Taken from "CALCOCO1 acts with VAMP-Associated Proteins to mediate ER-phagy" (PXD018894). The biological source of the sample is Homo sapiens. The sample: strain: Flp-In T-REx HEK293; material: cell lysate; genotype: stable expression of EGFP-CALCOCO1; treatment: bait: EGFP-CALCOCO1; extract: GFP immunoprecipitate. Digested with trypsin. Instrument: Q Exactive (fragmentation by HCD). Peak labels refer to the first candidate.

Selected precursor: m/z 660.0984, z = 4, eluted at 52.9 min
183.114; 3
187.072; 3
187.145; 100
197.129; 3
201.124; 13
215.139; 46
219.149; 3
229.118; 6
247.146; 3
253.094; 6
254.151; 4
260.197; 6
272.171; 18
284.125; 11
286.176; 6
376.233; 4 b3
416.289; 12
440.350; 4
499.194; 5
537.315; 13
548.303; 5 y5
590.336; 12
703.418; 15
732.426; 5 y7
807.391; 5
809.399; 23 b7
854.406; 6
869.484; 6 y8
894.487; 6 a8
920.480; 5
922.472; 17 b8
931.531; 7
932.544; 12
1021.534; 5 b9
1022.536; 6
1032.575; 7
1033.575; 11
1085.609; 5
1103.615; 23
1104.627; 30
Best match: (+26)-VIHDNFGIVEGLM(ox)TTVHAITATQK 35%
Precursor neutral mass: 2636.364 Da